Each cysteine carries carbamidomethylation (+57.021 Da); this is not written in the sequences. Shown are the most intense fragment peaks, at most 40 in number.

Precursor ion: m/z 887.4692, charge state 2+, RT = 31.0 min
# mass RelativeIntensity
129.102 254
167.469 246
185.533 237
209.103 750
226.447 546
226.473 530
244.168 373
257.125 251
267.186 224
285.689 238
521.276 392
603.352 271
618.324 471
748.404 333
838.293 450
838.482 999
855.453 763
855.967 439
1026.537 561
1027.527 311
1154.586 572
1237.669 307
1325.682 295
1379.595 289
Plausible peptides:
#1 HALQAVGAPVPDGDLASR (confidence 0.90)
Modified residues: none | Elemental formula: C76H124N24O25 | Share of listed intensity explained: 30% | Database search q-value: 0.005 | Measured neutral mass: 1772.924 Da | Order not shown by the fragments: H1-A2, L3-A5, G7-A8, P9-D12, G13-R18
Fragment annotation: {"b2": 209.103, "y12": 1154.586, "y10": 1026.537, "y6": 618.324, "b5": 521.276, "b8": 748.404}

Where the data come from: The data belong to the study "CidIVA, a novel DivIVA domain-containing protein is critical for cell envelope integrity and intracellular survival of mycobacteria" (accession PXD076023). The study examines the function of DivIVA-domain proteins of Mycobacterium smegmatis, here the interaction partners of Msm5083 in lipid biogenesis. Anti-FLAG immunoprecipitates from a strain expressing 3XFLAG-tagged Msm5083 and from a control strain carrying the empty 3XFLAG vector, both grown 12 h, were compared in four biological replicates each. Sample conditions: organism: Mycobacterium smegmatis; material: cell lysate immunoprecipitate; treatment: anti-FLAG pull-down; time: 12 h growth. Proteins were subjected to digestion with trypsin. Instrument and fragmentation method: orbitrap, HCD.